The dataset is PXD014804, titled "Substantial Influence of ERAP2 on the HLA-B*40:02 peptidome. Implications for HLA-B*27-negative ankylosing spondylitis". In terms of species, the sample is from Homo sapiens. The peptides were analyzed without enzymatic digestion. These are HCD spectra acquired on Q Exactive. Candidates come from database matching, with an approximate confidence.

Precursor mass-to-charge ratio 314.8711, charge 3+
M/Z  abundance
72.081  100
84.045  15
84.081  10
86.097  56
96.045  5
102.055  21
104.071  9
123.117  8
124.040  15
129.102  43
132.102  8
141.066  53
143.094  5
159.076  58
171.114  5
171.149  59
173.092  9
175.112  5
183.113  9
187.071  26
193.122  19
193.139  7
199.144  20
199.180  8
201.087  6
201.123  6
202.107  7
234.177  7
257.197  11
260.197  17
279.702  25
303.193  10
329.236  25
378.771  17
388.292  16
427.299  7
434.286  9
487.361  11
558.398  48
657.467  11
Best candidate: GEVVAVKKL (99%)
Modified residues: none; Mass error: +0.5 ppm; Share of listed intensity explained: 71%; Backbone bonds with an ion: 7 of 8; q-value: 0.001; Source protein: Tyrosine-protein kinase JAK2 (JAK2, O60674); Position in protein: 876-884; Measured neutral mass: 941.591 Da; Order taken from the database: G1-E2
Fragment matches: 132.102 y1 | 260.197 y2 | 388.292 y3 | 487.361 y4 | 558.398 y5 | 279.702 y5 2+ | 657.467 y6 | 329.236 y6 2+ | 378.771 y7 2+ | 187.071 b2 | 434.286 y8-H2O 2+ | 159.076 a2 | 171.114 int(VA) | 171.149 int(VV-CO) | 199.144 int(VV) | 257.197 int(KK) | 72.081 imm. V | 84.045 imm. E-H2O | 84.081 imm. K-NH3 | 86.097 imm. L/I | 102.055 imm. E